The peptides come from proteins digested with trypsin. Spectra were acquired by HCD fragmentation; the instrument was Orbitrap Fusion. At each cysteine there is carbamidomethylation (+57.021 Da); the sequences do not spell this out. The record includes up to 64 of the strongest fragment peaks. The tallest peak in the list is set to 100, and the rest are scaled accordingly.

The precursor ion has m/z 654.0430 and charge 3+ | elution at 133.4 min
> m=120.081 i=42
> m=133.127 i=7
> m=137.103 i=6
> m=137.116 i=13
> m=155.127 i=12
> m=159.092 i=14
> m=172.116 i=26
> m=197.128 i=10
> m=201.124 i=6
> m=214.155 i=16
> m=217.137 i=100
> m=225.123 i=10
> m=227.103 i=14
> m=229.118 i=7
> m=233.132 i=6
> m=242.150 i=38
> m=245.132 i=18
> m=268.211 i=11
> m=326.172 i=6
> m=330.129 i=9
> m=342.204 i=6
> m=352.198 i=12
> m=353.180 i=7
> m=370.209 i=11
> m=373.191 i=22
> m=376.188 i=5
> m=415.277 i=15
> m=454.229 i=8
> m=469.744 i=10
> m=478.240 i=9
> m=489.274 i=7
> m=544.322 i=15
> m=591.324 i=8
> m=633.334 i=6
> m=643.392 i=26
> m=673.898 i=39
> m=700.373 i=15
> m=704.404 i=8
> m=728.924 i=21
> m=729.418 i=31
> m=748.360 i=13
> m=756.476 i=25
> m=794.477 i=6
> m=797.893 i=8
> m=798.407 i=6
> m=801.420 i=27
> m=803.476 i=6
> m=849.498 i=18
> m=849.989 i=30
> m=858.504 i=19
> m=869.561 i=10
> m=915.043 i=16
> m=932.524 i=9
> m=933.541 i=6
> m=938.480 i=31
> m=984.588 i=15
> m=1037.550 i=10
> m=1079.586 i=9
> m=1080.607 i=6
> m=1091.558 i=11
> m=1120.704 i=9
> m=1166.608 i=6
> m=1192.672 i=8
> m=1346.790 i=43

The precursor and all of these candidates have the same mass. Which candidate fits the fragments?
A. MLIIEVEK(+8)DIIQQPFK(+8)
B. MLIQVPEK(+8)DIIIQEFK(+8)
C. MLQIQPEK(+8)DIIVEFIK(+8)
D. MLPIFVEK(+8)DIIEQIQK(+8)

MLQIQPEK(+8)DIIVEFIK(+8), choice C. Match counts for b and y ions: 6 for A, 4 for B, 17 for C and 4 for D.

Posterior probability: 99%
What each peak is: y1 = 155.127 | y2 = 268.211 | y3 = 415.277 | y4 = 544.322 | y5 = 643.392 | y6 = 756.476 | y7 = 869.561 | y8 = 984.588 | y9 = 1120.704 | y11 = 1346.790 | y11^2+ = 673.898 | y13^2+ = 794.477 | y14^2+ = 858.504 | y15^2+ = 915.043 | b2 = 245.132 | b3 = 373.191 | b9 = 1091.558 | y1-H2O = 137.116 | y12-H2O^2+ = 728.924 | y12-NH3^2+ = 729.418 | y14-H2O^2+ = 849.498 | y14-NH3^2+ = 849.989 | a2 = 217.137 | int(DI-CO) = 201.124 | int(LQ-CO) = 214.155 | int(PE) = 227.103 | int(DI) = 229.118 | int(LQ) = 242.150 | int(DII) = 342.204 | int(QIQ) = 370.209 | int(VEF) = 376.188 | int(PEK(+8)D) = 478.240 | int(IVEF) = 489.274 | int(PEK(+8)DI) = 591.324 | int(PEK(+8)DII) = 704.404 | immonium F = 120.081